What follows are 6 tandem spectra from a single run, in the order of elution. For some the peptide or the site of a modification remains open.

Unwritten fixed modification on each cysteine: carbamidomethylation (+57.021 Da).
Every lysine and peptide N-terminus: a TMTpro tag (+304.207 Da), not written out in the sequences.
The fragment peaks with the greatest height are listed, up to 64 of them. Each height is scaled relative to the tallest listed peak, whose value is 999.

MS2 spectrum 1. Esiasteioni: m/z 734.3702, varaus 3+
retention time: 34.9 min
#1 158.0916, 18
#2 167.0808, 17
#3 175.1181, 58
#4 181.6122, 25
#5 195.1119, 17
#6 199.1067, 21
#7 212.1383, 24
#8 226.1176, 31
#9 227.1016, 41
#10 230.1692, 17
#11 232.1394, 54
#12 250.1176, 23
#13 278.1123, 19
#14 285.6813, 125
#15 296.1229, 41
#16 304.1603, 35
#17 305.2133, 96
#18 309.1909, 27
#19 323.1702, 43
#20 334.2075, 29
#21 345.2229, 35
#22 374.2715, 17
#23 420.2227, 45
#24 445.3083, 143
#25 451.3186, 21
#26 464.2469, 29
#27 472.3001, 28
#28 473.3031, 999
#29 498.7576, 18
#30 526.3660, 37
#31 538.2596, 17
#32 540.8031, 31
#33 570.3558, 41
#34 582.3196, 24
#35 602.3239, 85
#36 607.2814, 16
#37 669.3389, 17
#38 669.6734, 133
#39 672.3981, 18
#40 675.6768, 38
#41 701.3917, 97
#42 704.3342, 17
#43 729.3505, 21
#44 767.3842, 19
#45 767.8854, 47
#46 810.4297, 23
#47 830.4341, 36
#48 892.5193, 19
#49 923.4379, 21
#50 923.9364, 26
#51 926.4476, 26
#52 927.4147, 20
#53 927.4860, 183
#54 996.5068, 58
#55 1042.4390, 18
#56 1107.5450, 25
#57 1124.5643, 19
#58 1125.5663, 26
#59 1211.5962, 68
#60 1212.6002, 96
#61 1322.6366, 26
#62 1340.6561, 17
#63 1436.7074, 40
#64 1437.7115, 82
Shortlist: {"PAPPPQSQS(+79.97)PEVEQLGR": "98%"}
Modifications: phosphorylation on S9
Error: +1.7 ppm
Protein match: Nuclear pore complex protein Nup98-Nup96 (NUP98, P52948)
Protein positions: 926-942
Ion assignments:
#1 158.0916, 18 (y1-NH3)
#2 167.0808, 17 (none)
#3 175.1181, 58 (y1)
#4 181.6122, 25 (none)
#5 195.1119, 17 (int PP)
#6 199.1067, 21 (int PE-CO)
#7 212.1383, 24 (none)
#8 226.1176, 31 (int PQ)
#9 227.1016, 41 (int PE)
#10 230.1692, 17 (none)
#11 232.1394, 54 (y2)
#12 250.1176, 23 (none)
#13 278.1123, 19 (none)
#14 285.6813, 125 (none)
#15 296.1229, 41 (none)
#16 304.1603, 35 (none)
#17 305.2133, 96 (intact tag)
#18 309.1909, 27 (none)
#19 323.1702, 43 (int PPQ)
#20 334.2075, 29 (none)
#21 345.2229, 35 (y3)
#22 374.2715, 17 (a1)
#23 420.2227, 45 (int PPPQ)
#24 445.3083, 143 (a2)
#25 451.3186, 21 (none)
#26 464.2469, 29 (y8++)
#27 472.3001, 28 (none)
#28 473.3031, 999 (b2)
#29 498.7576, 18 (y9-H3PO4++)
#30 526.3660, 37 (none)
#31 538.2596, 17 (int PPQSQ)
#32 540.8031, 31 (none)
#33 570.3558, 41 (b3)
#34 582.3196, 24 (none)
#35 602.3239, 85 (y5)
#36 607.2814, 16 (none)
#37 669.3389, 17 (none)
#38 669.6734, 133 (none)
#39 672.3981, 18 (none)
#40 675.6768, 38 (none)
#41 701.3917, 97 (y6)
#42 704.3342, 17 (none)
#43 729.3505, 21 (none)
#44 767.3842, 19 (y14-H3PO4++)
#45 767.8854, 47 (none)
#46 810.4297, 23 (none)
#47 830.4341, 36 (y7)
#48 892.5193, 19 (b6)
#49 923.4379, 21 (none)
#50 923.9364, 26 (none)
#51 926.4476, 26 (none)
#52 927.4147, 20 (none)
#53 927.4860, 183 (y8)
#54 996.5068, 58 (y9-H3PO4)
#55 1042.4390, 18 (none)
#56 1107.5450, 25 (none)
#57 1124.5643, 19 (y10-H3PO4)
#58 1125.5663, 26 (y10-H3PO4 13C)
#59 1211.5962, 68 (y11-H3PO4)
#60 1212.6002, 96 (y11-H3PO4 13C)
#61 1322.6366, 26 (none)
#62 1340.6561, 17 (none)
#63 1436.7074, 40 (y13-H3PO4)
#64 1437.7115, 82 (none)

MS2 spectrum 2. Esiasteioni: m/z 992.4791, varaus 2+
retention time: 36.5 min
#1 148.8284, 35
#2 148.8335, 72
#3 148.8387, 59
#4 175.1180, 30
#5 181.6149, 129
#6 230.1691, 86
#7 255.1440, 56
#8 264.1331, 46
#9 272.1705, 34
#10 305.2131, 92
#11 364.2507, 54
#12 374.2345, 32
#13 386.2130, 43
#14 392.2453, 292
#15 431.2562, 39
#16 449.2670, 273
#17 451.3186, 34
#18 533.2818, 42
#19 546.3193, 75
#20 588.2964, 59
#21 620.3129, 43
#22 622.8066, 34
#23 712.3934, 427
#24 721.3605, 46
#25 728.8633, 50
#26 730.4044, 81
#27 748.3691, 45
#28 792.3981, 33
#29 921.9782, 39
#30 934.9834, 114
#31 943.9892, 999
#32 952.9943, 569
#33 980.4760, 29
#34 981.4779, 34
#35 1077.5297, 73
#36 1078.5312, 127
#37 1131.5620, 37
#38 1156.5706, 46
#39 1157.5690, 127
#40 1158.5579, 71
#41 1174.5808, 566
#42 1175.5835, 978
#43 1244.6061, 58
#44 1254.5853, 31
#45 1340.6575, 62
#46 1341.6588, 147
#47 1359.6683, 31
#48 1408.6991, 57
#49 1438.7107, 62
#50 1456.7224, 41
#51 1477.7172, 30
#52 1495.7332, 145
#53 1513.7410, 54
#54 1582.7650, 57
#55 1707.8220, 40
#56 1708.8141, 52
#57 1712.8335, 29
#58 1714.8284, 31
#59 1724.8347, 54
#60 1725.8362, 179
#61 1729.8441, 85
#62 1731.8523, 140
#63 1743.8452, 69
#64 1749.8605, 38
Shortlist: {"SGPPS(+79.97)PPSTATSFGGPR": "99%"}
Modifications: phosphorylation on S5
Error: +0.6 ppm
Protein match: Helicase SRCAP (SRCAP, Q6ZRS2)
Protein positions: 1855-1871
Ion assignments:
#1 148.8284, 35 (none)
#2 148.8335, 72 (none)
#3 148.8387, 59 (none)
#4 175.1180, 30 (y1)
#5 181.6149, 129 (none)
#6 230.1691, 86 (none)
#7 255.1440, 56 (y2-NH3)
#8 264.1331, 46 (none)
#9 272.1705, 34 (y2)
#10 305.2131, 92 (intact tag)
#11 364.2507, 54 (a1)
#12 374.2345, 32 (none)
#13 386.2130, 43 (y4)
#14 392.2453, 292 (b1)
#15 431.2562, 39 (b2-H2O)
#16 449.2670, 273 (b2)
#17 451.3186, 34 (none)
#18 533.2818, 42 (y5)
#19 546.3193, 75 (b3)
#20 588.2964, 59 (none)
#21 620.3129, 43 (y6)
#22 622.8066, 34 (none)
#23 712.3934, 427 (b5-H3PO4)
#24 721.3605, 46 (y7)
#25 728.8633, 50 (none)
#26 730.4044, 81 (none)
#27 748.3691, 45 (none)
#28 792.3981, 33 (y8)
#29 921.9782, 39 (none)
#30 934.9834, 114 (none)
#31 943.9892, 999 (none)
#32 952.9943, 569 (none)
#33 980.4760, 29 (y10)
#34 981.4779, 34 (y10 13C)
#35 1077.5297, 73 (y11)
#36 1078.5312, 127 (none)
#37 1131.5620, 37 (none)
#38 1156.5706, 46 (y12-H2O)
#39 1157.5690, 127 (none)
#40 1158.5579, 71 (none)
#41 1174.5808, 566 (y12)
#42 1175.5835, 978 (none)
#43 1244.6061, 58 (none)
#44 1254.5853, 31 (none)
#45 1340.6575, 62 (y14-H3PO4)
#46 1341.6588, 147 (none)
#47 1359.6683, 31 (none)
#48 1408.6991, 57 (none)
#49 1438.7107, 62 (none)
#50 1456.7224, 41 (none)
#51 1477.7172, 30 (none)
#52 1495.7332, 145 (none)
#53 1513.7410, 54 (none)
#54 1582.7650, 57 (none)
#55 1707.8220, 40 (none)
#56 1708.8141, 52 (none)
#57 1712.8335, 29 (none)
#58 1714.8284, 31 (none)
#59 1724.8347, 54 (none)
#60 1725.8362, 179 (none)
#61 1729.8441, 85 (none)
#62 1731.8523, 140 (none)
#63 1743.8452, 69 (none)
#64 1749.8605, 38 (none)

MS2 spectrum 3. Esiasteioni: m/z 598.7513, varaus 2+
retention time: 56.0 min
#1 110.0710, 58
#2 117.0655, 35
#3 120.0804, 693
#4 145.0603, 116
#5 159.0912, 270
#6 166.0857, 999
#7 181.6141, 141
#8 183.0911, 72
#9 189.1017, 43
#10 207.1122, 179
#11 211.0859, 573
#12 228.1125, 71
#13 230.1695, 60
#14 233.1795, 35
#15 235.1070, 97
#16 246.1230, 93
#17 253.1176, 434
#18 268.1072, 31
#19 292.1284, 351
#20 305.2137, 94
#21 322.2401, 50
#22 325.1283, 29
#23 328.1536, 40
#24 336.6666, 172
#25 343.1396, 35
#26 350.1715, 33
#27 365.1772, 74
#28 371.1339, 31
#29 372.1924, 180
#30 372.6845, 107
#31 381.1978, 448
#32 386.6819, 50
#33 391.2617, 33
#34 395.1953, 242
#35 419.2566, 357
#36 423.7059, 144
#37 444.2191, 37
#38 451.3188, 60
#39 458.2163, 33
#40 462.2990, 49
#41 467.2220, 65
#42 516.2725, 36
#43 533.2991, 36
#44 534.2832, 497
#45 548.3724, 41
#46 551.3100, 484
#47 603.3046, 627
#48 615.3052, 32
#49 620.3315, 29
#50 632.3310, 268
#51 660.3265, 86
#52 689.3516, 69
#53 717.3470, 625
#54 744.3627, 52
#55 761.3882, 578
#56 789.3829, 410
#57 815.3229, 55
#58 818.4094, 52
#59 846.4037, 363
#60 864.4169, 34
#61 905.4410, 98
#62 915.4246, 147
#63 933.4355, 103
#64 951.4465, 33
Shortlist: {"NDS(+79.97)WGSF": "99%"}
Modifications: phosphorylation on S3
Error: +0.7 ppm
Protein match: FMR1-interacting protein NUFIP2 (NUFIP2, Q7Z417)
Protein positions: 650-656
Ion assignments:
#1 110.0710, 58 (none)
#2 117.0655, 35 (int GS-CO)
#3 120.0804, 693 (imm F)
#4 145.0603, 116 (int GS)
#5 159.0912, 270 (imm W)
#6 166.0857, 999 (y1)
#7 181.6141, 141 (none)
#8 183.0911, 72 (none)
#9 189.1017, 43 (none)
#10 207.1122, 179 (none)
#11 211.0859, 573 (none)
#12 228.1125, 71 (none)
#13 230.1695, 60 (none)
#14 233.1795, 35 (none)
#15 235.1070, 97 (y2-H2O)
#16 246.1230, 93 (none)
#17 253.1176, 434 (y2)
#18 268.1072, 31 (none)
#19 292.1284, 351 (y3-H2O)
#20 305.2137, 94 (intact tag)
#21 322.2401, 50 (none)
#22 325.1283, 29 (none)
#23 328.1536, 40 (none)
#24 336.6666, 172 (none)
#25 343.1396, 35 (none)
#26 350.1715, 33 (none)
#27 365.1772, 74 (none)
#28 371.1339, 31 (none)
#29 372.1924, 180 (none)
#30 372.6845, 107 (none)
#31 381.1978, 448 (none)
#32 386.6819, 50 (none)
#33 391.2617, 33 (a1)
#34 395.1953, 242 (none)
#35 419.2566, 357 (b1)
#36 423.7059, 144 (none)
#37 444.2191, 37 (none)
#38 451.3188, 60 (none)
#39 458.2163, 33 (none)
#40 462.2990, 49 (none)
#41 467.2220, 65 (none)
#42 516.2725, 36 (b2-H2O)
#43 533.2991, 36 (none)
#44 534.2832, 497 (b2)
#45 548.3724, 41 (none)
#46 551.3100, 484 (none)
#47 603.3046, 627 (b3-H3PO4)
#48 615.3052, 32 (none)
#49 620.3315, 29 (none)
#50 632.3310, 268 (none)
#51 660.3265, 86 (none)
#52 689.3516, 69 (none)
#53 717.3470, 625 (none)
#54 744.3627, 52 (none)
#55 761.3882, 578 (none)
#56 789.3829, 410 (b4-H3PO4)
#57 815.3229, 55 (none)
#58 818.4094, 52 (none)
#59 846.4037, 363 (b5-H3PO4)
#60 864.4169, 34 (none)
#61 905.4410, 98 (none)
#62 915.4246, 147 (none)
#63 933.4355, 103 (b6-H3PO4)
#64 951.4465, 33 (none)

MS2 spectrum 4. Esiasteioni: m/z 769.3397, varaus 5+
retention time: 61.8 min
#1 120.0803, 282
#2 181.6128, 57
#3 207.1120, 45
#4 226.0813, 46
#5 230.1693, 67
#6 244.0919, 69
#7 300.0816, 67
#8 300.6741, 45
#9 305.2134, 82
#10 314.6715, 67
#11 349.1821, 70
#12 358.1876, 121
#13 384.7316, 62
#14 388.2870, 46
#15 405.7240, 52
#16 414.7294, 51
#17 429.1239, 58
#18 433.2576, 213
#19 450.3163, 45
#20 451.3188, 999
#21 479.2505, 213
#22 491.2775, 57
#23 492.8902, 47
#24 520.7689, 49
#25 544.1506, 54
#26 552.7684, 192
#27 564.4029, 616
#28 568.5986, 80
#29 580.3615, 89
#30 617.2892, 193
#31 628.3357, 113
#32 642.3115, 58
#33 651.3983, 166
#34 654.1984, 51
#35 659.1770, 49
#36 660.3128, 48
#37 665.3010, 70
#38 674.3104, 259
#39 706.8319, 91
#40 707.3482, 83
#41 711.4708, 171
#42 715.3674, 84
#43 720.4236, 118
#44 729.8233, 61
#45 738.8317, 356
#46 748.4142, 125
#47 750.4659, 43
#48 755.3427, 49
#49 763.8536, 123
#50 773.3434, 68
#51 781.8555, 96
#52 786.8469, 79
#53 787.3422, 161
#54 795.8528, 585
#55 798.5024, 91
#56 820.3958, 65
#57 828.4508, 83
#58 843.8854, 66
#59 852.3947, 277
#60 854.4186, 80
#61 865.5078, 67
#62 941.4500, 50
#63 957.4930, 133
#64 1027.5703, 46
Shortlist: {"EGHSLEM(+15.99)ENENLVEN(+0.98)GADS(+79.97)DEDDNSFLK": "90%"}
Modifications: oxidation on M7, deamidation on N15 and phosphorylation on S19
Error: -0.7 ppm
Protein match: LIM domain and actin-binding protein 1 (LIMA1, Q9UHB6)
Protein positions: 668-695
Ion assignments:
#1 120.0803, 282 (imm F)
#2 181.6128, 57 (none)
#3 207.1120, 45 (none)
#4 226.0813, 46 (int EN-H2O)
#5 230.1693, 67 (none)
#6 244.0919, 69 (int EN)
#7 300.0816, 67 (none)
#8 300.6741, 45 (none)
#9 305.2134, 82 (intact tag)
#10 314.6715, 67 (b3++)
#11 349.1821, 70 (b4-H2O++)
#12 358.1876, 121 (b4++)
#13 384.7316, 62 (none)
#14 388.2870, 46 (none)
#15 405.7240, 52 (b5-H2O++)
#16 414.7294, 51 (b5++)
#17 429.1239, 58 (none)
#18 433.2576, 213 (none)
#19 450.3163, 45 (none)
#20 451.3188, 999 (y1)
#21 479.2505, 213 (b6++)
#22 491.2775, 57 (b2)
#23 492.8902, 47 (none)
#24 520.7689, 49 (none)
#25 544.1506, 54 (none)
#26 552.7684, 192 (b7++)
#27 564.4029, 616 (y2)
#28 568.5986, 80 (none)
#29 580.3615, 89 (none)
#30 617.2892, 193 (b8++)
#31 628.3357, 113 (b3)
#32 642.3115, 58 (none)
#33 651.3983, 166 (none)
#34 654.1984, 51 (none)
#35 659.1770, 49 (none)
#36 660.3128, 48 (none)
#37 665.3010, 70 (b9-H2O++)
#38 674.3104, 259 (b9++)
#39 706.8319, 91 (none)
#40 707.3482, 83 (none)
#41 711.4708, 171 (y3)
#42 715.3674, 84 (b4)
#43 720.4236, 118 (none)
#44 729.8233, 61 (b10-H2O++)
#45 738.8317, 356 (b10++)
#46 748.4142, 125 (none)
#47 750.4659, 43 (none)
#48 755.3427, 49 (none)
#49 763.8536, 123 (none)
#50 773.3434, 68 (none)
#51 781.8555, 96 (none)
#52 786.8469, 79 (b11-H2O++)
#53 787.3422, 161 (b11-NH3++)
#54 795.8528, 585 (b11++)
#55 798.5024, 91 (y4)
#56 820.3958, 65 (none)
#57 828.4508, 83 (b5)
#58 843.8854, 66 (b12-NH3++)
#59 852.3947, 277 (b12++)
#60 854.4186, 80 (none)
#61 865.5078, 67 (none)
#62 941.4500, 50 (none)
#63 957.4930, 133 (b6)
#64 1027.5703, 46 (y6)

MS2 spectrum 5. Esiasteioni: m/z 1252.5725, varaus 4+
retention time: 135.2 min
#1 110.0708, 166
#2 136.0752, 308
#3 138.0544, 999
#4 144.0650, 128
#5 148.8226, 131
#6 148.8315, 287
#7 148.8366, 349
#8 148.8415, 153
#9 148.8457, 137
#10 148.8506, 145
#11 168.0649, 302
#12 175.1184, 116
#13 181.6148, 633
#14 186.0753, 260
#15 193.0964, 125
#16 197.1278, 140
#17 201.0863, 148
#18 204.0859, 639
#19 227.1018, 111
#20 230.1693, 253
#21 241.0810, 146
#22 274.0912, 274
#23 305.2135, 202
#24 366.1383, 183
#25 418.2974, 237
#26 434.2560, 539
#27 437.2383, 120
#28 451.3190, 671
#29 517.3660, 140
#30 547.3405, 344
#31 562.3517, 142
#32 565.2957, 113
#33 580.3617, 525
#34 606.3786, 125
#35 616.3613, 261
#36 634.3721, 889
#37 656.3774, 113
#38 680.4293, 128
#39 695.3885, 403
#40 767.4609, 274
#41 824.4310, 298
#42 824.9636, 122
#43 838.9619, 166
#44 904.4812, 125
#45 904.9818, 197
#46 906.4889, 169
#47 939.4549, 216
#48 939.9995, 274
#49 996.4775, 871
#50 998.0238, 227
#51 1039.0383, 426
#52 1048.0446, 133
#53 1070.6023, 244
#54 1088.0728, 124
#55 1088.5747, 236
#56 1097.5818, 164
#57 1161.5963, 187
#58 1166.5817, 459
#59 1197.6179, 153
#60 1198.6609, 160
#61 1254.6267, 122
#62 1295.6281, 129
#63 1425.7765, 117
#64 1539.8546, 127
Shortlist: {"ELSPPLEQLIDHMANTVEADGSNDEGY(+79.97)EAAEEGLGDEDEK as its M+2 isotope": "40%", "ELSPPLEQLIDHMANTVEADGS(+79.97)NDEGYEAAEEGLGDEDEK as its M+2 isotope": "40%", "ELSPPLEQLIDHMANT(+79.97)VEADGSNDEGYEAAEEGLGDEDEK as its M+2 isotope": "5%", "something unlisted": "15%"}
The doubt is over which residue is modified.
Protein match: Protein spire homolog 1 (SPIRE1, Q08AE8)
Protein positions: 148-187
Ion assignments (first sequence):
#1 110.0708, 166 (imm H)
#2 136.0752, 308 (imm Y)
#3 138.0544, 999 (none)
#4 144.0650, 128 (none)
#5 148.8226, 131 (none)
#6 148.8315, 287 (none)
#7 148.8366, 349 (none)
#8 148.8415, 153 (none)
#9 148.8457, 137 (none)
#10 148.8506, 145 (none)
#11 168.0649, 302 (none)
#12 175.1184, 116 (none)
#13 181.6148, 633 (none)
#14 186.0753, 260 (none)
#15 193.0964, 125 (none)
#16 197.1278, 140 (none)
#17 201.0863, 148 (int EA)
#18 204.0859, 639 (none)
#19 227.1018, 111 (none)
#20 230.1693, 253 (none)
#21 241.0810, 146 (none)
#22 274.0912, 274 (none)
#23 305.2135, 202 (intact tag)
#24 366.1383, 183 (none)
#25 418.2974, 237 (none)
#26 434.2560, 539 (b1)
#27 437.2383, 120 (int PPLE)
#28 451.3190, 671 (y1)
#29 517.3660, 140 (none)
#30 547.3405, 344 (b2)
#31 562.3517, 142 (y2-H2O)
#32 565.2957, 113 (int PPLEQ)
#33 580.3617, 525 (y2)
#34 606.3786, 125 (a3)
#35 616.3613, 261 (b3-H2O)
#36 634.3721, 889 (b3)
#37 656.3774, 113 (none)
#38 680.4293, 128 (none)
#39 695.3885, 403 (y3)
#40 767.4609, 274 (none)
#41 824.4310, 298 (y4)
#42 824.9636, 122 (none)
#43 838.9619, 166 (b12++)
#44 904.4812, 125 (b13++)
#45 904.9818, 197 (b13++ 13C)
#46 906.4889, 169 (none)
#47 939.4549, 216 (y5)
#48 939.9995, 274 (b14++)
#49 996.4775, 871 (y6)
#50 998.0238, 227 (none)
#51 1039.0383, 426 (b16-NH3++)
#52 1048.0446, 133 (none)
#53 1070.6023, 244 (b7)
#54 1088.0728, 124 (b17-H2O++)
#55 1088.5747, 236 (b17-NH3++)
#56 1097.5818, 164 (none)
#57 1161.5963, 187 (b18++)
#58 1166.5817, 459 (y8)
#59 1197.6179, 153 (none)
#60 1198.6609, 160 (b8)
#61 1254.6267, 122 (b20++)
#62 1295.6281, 129 (y9)
#63 1425.7765, 117 (none)
#64 1539.8546, 127 (b11)

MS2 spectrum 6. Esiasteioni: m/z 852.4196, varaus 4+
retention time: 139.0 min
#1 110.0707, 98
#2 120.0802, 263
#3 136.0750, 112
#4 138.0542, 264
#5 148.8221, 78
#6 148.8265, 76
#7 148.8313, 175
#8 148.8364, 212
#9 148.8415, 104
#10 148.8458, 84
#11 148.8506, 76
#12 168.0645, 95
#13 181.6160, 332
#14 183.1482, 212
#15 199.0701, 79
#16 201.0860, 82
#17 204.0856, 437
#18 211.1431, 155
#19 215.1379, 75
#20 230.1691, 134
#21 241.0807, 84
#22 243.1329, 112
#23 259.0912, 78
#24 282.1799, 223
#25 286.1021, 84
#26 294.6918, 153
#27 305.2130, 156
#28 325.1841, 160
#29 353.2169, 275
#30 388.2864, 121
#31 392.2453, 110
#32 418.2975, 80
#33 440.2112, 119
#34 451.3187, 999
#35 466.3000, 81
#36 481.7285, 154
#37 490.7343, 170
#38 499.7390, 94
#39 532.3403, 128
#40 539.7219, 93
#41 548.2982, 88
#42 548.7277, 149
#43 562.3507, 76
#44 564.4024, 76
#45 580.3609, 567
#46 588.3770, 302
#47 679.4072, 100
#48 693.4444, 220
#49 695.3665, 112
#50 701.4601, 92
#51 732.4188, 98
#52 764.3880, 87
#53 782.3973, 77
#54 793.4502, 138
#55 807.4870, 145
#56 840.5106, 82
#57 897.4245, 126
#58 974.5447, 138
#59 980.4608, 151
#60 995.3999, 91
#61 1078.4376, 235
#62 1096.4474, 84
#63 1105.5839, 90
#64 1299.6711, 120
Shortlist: {"SS(+79.97)SFSDTLEESSPIAAIFDTENLEK as its M+1 isotope": "40%", "SSS(+79.97)FSDTLEESSPIAAIFDTENLEK as its M+1 isotope": "40%", "SSSFS(+79.97)DTLEESSPIAAIFDTENLEK as its M+1 isotope": "10%"}
The doubt is over which residue is modified.
Protein match: Desmoplakin (DSP, P15924)
Protein positions: 2606-2630
Ion assignments (first sequence):
#1 110.0707, 98 (none)
#2 120.0802, 263 (imm F)
#3 136.0750, 112 (none)
#4 138.0542, 264 (none)
#5 148.8221, 78 (none)
#6 148.8265, 76 (none)
#7 148.8313, 175 (none)
#8 148.8364, 212 (none)
#9 148.8415, 104 (none)
#10 148.8458, 84 (none)
#11 148.8506, 76 (none)
#12 168.0645, 95 (none)
#13 181.6160, 332 (none)
#14 183.1482, 212 (none)
#15 199.0701, 79 (none)
#16 201.0860, 82 (none)
#17 204.0856, 437 (none)
#18 211.1431, 155 (none)
#19 215.1379, 75 (none)
#20 230.1691, 134 (none)
#21 241.0807, 84 (none)
#22 243.1329, 112 (none)
#23 259.0912, 78 (none)
#24 282.1799, 223 (int PIA)
#25 286.1021, 84 (none)
#26 294.6918, 153 (none)
#27 305.2130, 156 (intact tag)
#28 325.1841, 160 (none)
#29 353.2169, 275 (int PIAA)
#30 388.2864, 121 (none)
#31 392.2453, 110 (b1)
#32 418.2975, 80 (none)
#33 440.2112, 119 (none)
#34 451.3187, 999 (y1)
#35 466.3000, 81 (int PIAAI)
#36 481.7285, 154 (none)
#37 490.7343, 170 (none)
#38 499.7390, 94 (none)
#39 532.3403, 128 (none)
#40 539.7219, 93 (none)
#41 548.2982, 88 (b3-H3PO4)
#42 548.7277, 149 (none)
#43 562.3507, 76 (y2-H2O)
#44 564.4024, 76 (none)
#45 580.3609, 567 (y2)
#46 588.3770, 302 (none)
#47 679.4072, 100 (none)
#48 693.4444, 220 (y3)
#49 695.3665, 112 (b4-H3PO4)
#50 701.4601, 92 (none)
#51 732.4188, 98 (none)
#52 764.3880, 87 (none)
#53 782.3973, 77 (b5-H3PO4)
#54 793.4502, 138 (none)
#55 807.4870, 145 (y4)
#56 840.5106, 82 (none)
#57 897.4245, 126 (b6-H3PO4)
#58 974.5447, 138 (none)
#59 980.4608, 151 (none)
#60 995.3999, 91 (b6)
#61 1078.4376, 235 (b7-H2O)
#62 1096.4474, 84 (b7)
#63 1105.5839, 90 (none)
#64 1299.6711, 120 (y8)

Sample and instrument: Source organism: Homo sapiens. Conditions of this sample: strain: RPE1; material: cells; tmt mix: wild type and Cdh1 mutant, barasertib and untreated. Digestion protease: trypsin. Instrument and fragmentation method: Orbitrap Eclipse, HCD.